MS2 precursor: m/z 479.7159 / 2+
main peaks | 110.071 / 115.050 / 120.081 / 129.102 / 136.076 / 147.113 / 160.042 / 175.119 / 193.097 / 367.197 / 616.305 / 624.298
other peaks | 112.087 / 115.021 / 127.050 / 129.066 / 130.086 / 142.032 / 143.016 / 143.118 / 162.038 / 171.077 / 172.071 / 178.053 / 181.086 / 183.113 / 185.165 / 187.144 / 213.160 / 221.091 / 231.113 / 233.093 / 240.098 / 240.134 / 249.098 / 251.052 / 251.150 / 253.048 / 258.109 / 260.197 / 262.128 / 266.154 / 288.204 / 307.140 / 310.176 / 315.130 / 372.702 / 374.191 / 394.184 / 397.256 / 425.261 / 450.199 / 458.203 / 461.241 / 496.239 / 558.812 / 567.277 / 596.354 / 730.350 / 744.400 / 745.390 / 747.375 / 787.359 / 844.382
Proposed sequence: GGGYGAEGYK
Confidence: confident
Other contenders: none
Theoretical neutral mass: 957.4192 Da
Mass error: -2.0 ppm
Explained intensity: 56%
Cleavages seen: 8 of 9
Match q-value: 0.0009
Precursor neutral mass: 957.417 Da
Residues whose order the peaks leave open: none
Peak assignments:
mz,ion
115.05,b2
129.07,int GA
129.10,y1-H2O
130.09,y1-NH3
136.08,imm. Y
147.11,y1
172.07,b3
193.10,int GY-CO
221.09,int GY
240.10,int GAE-H2O
258.11,int GAE
310.18,y2
315.13,int GAEG
367.20,y3
394.18,y7 2+
496.24,y4
567.28,y5
624.30,y6
787.36,y7
844.38,y8

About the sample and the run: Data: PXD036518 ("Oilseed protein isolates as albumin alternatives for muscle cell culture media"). The sample: organism: Brassica napus; material: rapeseed protein isolate; extract: alkaline extraction, acid precipitation, soluble at pH 7.2, ultrafiltration 3 kDa. Proteins were digested with trypsin. Instrument: Orbitrap Exploris 480; fragmentation: HCD.